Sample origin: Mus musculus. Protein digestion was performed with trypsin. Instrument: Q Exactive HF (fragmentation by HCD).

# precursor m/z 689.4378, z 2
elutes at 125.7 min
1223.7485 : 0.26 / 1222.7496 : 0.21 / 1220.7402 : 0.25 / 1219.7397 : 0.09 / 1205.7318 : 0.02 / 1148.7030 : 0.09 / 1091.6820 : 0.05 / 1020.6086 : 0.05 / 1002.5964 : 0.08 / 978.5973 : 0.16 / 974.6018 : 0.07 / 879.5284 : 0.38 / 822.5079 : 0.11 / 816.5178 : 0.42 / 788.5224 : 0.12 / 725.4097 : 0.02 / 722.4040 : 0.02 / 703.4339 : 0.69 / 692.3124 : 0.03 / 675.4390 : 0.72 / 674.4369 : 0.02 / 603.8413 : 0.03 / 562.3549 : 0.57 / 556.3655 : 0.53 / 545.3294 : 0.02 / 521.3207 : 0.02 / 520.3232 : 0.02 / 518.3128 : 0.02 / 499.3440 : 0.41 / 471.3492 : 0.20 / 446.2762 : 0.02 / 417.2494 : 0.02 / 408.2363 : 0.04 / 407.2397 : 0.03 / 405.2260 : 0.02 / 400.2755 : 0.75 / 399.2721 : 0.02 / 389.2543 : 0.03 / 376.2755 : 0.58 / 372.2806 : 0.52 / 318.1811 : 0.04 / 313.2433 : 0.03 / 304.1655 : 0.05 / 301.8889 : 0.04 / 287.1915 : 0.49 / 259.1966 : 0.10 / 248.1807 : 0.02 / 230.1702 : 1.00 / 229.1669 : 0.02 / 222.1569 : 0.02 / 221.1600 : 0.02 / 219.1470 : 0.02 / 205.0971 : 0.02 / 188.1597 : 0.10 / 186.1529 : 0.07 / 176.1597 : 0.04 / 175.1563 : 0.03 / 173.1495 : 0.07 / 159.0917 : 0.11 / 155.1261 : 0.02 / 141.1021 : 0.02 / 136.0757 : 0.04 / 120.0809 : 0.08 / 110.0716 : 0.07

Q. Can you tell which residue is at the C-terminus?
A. That is lysine (K).

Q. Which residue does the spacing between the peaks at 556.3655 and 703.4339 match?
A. The spacing of 147.0684 matches phenylalanine (F), whose residue mass is 147.0684.

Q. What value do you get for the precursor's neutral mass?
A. It is 1376.861 Da, since (m/z − 1.00728) × 2 gives that value.

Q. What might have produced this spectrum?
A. (tmt)-GLVGFLWK(tmt)
Confidence: high

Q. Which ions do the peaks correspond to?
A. 120.08 -> F immonium, 159.09 -> W immonium, 205.10 -> GF internal, 230.17 -> tag ion, 259.20 -> a1, 287.19 -> b1, 304.17 -> VGF internal, 318.18 -> GFL internal, 372.28 -> a2, 376.28 -> y1, 400.28 -> b2, 417.25 -> LVGF internal, 471.35 -> a3, 499.34 -> b3, 545.33 -> y2-NH3, 556.37 -> b4, 562.35 -> y2, 675.44 -> y3, 703.43 -> b5, 788.52 -> a6, 816.52 -> b6, 822.51 -> y4, 879.53 -> y5, 974.60 -> a7, 978.60 -> y6, 1002.60 -> b7, 1091.68 -> y7

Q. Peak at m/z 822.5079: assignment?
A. m/z 822.5079 is assigned as y4, that is, the last 4 residues (FLWK), charge 1+.

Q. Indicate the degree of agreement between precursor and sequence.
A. Referenced to the computed m/z of 689.4366, the error is +1.8 ppm.

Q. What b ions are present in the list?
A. b1, b2, b3, b4, b5, b6 and b7.